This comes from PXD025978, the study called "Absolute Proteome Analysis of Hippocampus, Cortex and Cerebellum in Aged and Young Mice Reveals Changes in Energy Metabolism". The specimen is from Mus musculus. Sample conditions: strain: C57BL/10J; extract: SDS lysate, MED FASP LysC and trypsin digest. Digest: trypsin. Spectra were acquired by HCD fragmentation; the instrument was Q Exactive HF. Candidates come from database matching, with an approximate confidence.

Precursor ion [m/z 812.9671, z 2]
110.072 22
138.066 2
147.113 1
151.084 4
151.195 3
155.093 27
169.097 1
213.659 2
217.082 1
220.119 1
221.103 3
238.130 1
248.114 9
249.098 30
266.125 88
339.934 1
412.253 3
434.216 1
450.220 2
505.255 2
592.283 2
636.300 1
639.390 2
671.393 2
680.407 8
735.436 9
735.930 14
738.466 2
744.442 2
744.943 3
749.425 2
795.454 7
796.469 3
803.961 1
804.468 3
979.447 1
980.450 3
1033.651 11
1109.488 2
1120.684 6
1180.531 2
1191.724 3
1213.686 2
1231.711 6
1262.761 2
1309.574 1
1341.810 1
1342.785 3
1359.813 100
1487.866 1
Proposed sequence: HQPAASPVVVRAPPAK (confident)
Modifications: none; Molecular formula: C73H121N23O19; Monoisotopic mass: 1623.9209 Da; Mass error: -0.8 ppm; Matched intensity: 81%; Bond coverage: 10 of 15; Protein's organism: Mus musculus
Marked peaks: Imm-H 110.072; y(1)+ 147.113; internal-PA 169.097; a(2)+ 238.130; b(2)-H2O+ 248.114; b(2)-NH3+ 249.098; b(2)+ 266.125; y(4)+ 412.253; b(4)+ 434.216; b(5)+ 505.255; b(6)+ 592.283; y(6)+ 639.390; y(14)++ 680.407; y(15)-H2O++ 735.436; y(15)-NH3++ 735.930; y(7)+ 738.466; y(15)++ 744.442; y(15)++ isotope 744.943; parent-H2O++ 803.961; parent-H2O++ isotope 804.468; y(10)+ 1033.651; y(11)+ 1120.684; y(12)+ 1191.724; b(12)+ 1213.686; y(13)+ 1262.761; y(14)-H2O+ 1341.810; y(14)-NH3+ 1342.785; y(14)+ 1359.813; y(15)+ 1487.866